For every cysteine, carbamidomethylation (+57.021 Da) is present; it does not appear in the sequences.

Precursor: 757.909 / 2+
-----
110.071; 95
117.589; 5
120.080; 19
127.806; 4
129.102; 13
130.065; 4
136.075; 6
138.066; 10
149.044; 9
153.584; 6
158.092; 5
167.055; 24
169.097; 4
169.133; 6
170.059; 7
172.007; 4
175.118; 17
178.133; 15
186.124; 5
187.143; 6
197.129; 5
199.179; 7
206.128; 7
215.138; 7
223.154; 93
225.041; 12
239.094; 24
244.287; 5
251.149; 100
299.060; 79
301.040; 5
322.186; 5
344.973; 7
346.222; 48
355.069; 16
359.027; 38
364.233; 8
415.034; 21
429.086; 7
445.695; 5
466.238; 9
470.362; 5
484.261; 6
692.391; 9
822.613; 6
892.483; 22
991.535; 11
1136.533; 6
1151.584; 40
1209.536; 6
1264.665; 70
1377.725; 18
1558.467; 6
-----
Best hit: HLLCVAELLGSFR 99%
Elemental formula: C68H111N19O18S
Theoretical neutral mass: 1513.8075 Da
Explained intensity: 54%
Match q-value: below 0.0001
Observed mass: 1513.803 Da
Stretches of unproven order: H1-L2, C4-V5, A6-L9, G10-S11
Identified fragments:
110.071,imm(H)
120.080,imm(F)
158.092,y1-NH3
175.118,y1
223.154,a2
251.149,b2
322.186,y2
346.222,b3-H2O
364.233,b3
466.238,y4
892.483,y8
1151.584,y10
1264.665,y11

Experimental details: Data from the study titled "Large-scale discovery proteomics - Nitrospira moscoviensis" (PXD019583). This sample is of Nitrospira moscoviensis origin. Recorded for this sample: run type: fraction series; strain: M-1; genome: NZ_CP011801.1; material: cells; medium: NOB mineral salts medium with nitrite; setting: membrane bioreactor, steady state; extract: soluble protein fraction, high pH reversed-phase fractionated; fraction: high pH fraction 8. Proteins were subjected to digestion with trypsin. The instrument was Q Exactive.